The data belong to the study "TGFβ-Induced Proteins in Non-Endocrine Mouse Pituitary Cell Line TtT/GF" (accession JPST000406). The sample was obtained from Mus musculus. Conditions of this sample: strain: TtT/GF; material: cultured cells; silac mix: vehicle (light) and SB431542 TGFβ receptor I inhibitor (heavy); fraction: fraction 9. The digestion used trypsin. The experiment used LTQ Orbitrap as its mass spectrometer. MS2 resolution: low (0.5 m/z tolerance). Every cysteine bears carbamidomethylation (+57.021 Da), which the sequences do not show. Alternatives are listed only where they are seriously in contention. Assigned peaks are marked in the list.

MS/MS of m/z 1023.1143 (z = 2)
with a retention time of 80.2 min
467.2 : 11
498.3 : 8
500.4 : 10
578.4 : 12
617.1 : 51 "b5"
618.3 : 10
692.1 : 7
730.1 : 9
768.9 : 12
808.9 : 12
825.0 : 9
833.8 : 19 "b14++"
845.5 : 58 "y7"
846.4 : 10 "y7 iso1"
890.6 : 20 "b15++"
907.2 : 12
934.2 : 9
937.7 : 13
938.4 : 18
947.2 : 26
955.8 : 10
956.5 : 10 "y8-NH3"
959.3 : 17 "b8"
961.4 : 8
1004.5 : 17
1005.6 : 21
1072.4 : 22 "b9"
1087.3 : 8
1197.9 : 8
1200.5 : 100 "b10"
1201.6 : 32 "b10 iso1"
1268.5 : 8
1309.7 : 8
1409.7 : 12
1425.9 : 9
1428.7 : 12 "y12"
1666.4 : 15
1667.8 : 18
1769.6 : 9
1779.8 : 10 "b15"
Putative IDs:
* LR(+6)PEDITQIQPQQLLLK(+6) (99%)
Modified residues: a heavy SILAC label on R2 and a heavy SILAC label on K17; Monoisotopic mass: 2044.2083 Da; Error: +2.8 ppm; Bond coverage: 6 of 16; Organism: Mus musculus; Neutral mass: 2044.214 Da; Stretches of unproven order: L1-D5, I6-Q8, P11-L14, L16-K17